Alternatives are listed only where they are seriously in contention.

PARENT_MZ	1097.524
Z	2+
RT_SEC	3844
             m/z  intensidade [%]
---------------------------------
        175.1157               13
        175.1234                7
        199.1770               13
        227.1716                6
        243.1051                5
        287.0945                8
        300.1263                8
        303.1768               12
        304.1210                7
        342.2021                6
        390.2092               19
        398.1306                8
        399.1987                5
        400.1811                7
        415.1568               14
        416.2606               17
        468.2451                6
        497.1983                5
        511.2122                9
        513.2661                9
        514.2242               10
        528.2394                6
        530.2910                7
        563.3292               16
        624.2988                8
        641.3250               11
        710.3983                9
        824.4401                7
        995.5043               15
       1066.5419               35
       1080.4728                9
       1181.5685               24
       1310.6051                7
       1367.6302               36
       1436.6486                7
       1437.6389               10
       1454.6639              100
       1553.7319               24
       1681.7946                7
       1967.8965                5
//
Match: IIDGNQVSGEDAGNNFFLQR
Certainty: probable
Elemental formula: C94H144N28O33 | Theoretical neutral mass: 2193.0451 Da | Explained intensity: 73% | Bond coverage: 15 of 19 | Protein's organism: Homo sapiens | Order not fixed by the main ion series: G4-N5, G13-N14, Q19-R20
Ion assignments:
y2 303.1768
b3 342.2021
internal GNQV 399.1987
internal IDGN 400.1811
internal DGNQ 415.1568
y3 416.2606
b5 513.2661
y4 563.3292
b6-NH3 624.2988
b6 641.3250
y5 710.3983
y6 824.4401
y8 995.5043
y9 1066.5419
y10 1181.5685
y11 1310.6051
y12 1367.6302
y13-H2O 1436.6486
y13-NH3 1437.6389
y13 1454.6639
y14 1553.7319
y15 1681.7946
y18 1967.8965

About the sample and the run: The origin of the sample is Homo sapiens. Fragmentation used: HCD.